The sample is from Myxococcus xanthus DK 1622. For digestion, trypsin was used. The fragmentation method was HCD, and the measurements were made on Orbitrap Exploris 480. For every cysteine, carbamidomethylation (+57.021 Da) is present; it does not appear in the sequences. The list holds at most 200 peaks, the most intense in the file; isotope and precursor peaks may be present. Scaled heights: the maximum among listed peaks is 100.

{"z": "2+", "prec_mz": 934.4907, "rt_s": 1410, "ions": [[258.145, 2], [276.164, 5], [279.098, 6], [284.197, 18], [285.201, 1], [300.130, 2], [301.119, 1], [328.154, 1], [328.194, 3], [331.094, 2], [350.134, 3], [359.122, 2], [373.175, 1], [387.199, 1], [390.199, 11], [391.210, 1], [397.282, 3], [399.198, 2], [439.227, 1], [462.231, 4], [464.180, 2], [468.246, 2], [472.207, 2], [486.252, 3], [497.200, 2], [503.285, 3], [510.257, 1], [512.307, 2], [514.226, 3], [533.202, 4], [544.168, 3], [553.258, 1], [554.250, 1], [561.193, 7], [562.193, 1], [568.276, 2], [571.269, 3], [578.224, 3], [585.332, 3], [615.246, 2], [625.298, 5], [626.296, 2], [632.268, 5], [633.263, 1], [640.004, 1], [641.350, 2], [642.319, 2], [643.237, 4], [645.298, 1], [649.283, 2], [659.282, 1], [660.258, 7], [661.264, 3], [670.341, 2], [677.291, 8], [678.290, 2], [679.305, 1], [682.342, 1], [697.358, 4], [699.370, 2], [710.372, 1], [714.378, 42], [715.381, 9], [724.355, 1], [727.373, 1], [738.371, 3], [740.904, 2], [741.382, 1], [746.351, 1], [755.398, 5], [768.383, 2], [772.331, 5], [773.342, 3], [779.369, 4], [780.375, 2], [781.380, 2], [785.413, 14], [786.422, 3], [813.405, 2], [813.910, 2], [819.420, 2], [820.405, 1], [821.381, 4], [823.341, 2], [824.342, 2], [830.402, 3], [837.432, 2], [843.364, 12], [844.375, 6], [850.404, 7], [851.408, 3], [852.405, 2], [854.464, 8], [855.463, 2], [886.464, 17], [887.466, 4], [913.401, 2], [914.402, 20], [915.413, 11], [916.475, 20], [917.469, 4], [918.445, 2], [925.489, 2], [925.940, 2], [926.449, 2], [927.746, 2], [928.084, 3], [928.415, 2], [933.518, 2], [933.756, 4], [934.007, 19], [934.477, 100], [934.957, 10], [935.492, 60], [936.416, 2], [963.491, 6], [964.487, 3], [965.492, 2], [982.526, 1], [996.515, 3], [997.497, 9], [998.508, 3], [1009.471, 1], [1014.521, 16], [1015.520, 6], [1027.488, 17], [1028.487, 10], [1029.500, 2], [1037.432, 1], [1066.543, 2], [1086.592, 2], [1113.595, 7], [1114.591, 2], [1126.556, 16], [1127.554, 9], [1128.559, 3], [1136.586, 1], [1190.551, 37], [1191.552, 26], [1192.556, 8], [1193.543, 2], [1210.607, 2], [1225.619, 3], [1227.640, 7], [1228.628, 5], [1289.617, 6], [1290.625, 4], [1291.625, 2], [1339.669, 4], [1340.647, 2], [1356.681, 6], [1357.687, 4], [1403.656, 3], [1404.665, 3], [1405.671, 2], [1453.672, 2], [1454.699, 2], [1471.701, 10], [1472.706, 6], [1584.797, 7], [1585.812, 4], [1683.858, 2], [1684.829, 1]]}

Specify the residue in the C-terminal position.
K = lysine.

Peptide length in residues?
Residue count: 17.

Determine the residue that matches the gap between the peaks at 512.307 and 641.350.
For a gap of 129.043, the match is glutamate (E), with residue mass 129.043.

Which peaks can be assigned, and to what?
390.199 → y3 +NEK
503.285 → y4 +I
714.378 → y6 +PN
785.413 → y7 +A
886.464 → y8 +T
1014.521 → y9 +Q
1113.595 → y10 +V
1227.640 → y11 +N
1356.681 → y12 +E
1471.701 → y13 +D
1584.797 → y14 +L
1683.858 → y15 +V
284.197 → b3 +AIV
397.282 → b4 +L
512.307 → b5 +D
641.350 → b6 +E
755.398 → b7 +N
854.464 → b8 +V
982.526 → b9 +Q
258.145 → y2-H2O
373.175 → y3-NH3
486.252 → y4-NH3
697.358 → y6-NH3
768.383 → y7-NH3
996.515 → y9-H2O
997.497 → y9-NH3
1210.607 → y11-NH3
1339.669 → y12-NH3
1454.699 → y13-NH3
738.371 → b7-NH3
837.432 → b8-NH3
1066.543 → b10-NH3
1136.586 → b11-H2O
925.489 → precursor-H2O++
359.122 → int(DEN)
472.207 → int(LDEN)
568.276 → int(PNINE)
285.201 → b3 iso1
715.381 → y6 iso1
786.422 → y7 iso1
855.463 → b8 iso1
887.466 → y8 iso1
998.508 → y9-NH3 iso1
1015.520 → y9 iso1
1114.591 → y10 iso1
1357.687 → y12 iso1
1472.706 → y13 iso1
1585.812 → y14 iso1

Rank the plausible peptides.
  AIVLDENVQTAPNINEK, probability 99%

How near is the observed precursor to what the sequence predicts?
Error -1.0 ppm vs. calculated m/z 934.4916.

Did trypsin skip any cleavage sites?
No site was missed.